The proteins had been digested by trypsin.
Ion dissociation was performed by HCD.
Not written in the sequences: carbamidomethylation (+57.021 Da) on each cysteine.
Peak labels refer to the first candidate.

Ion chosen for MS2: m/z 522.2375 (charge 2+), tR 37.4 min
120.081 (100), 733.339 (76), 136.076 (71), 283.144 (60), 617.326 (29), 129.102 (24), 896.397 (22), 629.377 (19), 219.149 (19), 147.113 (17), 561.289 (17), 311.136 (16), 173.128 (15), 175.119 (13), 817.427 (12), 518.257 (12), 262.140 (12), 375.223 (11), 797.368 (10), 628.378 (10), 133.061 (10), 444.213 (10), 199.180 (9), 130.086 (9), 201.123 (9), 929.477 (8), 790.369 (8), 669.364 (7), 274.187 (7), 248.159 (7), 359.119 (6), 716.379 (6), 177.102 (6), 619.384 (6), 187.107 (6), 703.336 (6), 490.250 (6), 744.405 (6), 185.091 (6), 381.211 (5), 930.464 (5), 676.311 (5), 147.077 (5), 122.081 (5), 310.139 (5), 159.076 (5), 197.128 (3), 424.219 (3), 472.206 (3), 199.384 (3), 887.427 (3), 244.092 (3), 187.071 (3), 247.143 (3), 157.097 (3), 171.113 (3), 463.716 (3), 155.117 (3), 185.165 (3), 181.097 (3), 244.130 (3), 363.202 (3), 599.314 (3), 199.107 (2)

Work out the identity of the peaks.
imm(F) 120.081; y7 733.339; imm(Y) 136.076; a2 283.144; y1-H2O 129.102; y8 896.397; y1 147.113; y5 561.289; b2 311.136; y2 262.140; y3 375.223; y1-NH3 130.086; int GDAD 359.119; y4 490.250; y6 676.311; int DA-CO 159.076; int GDA 244.092; int DA 187.071; y2-H2O 244.130

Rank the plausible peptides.
FYGDADLDK - 99%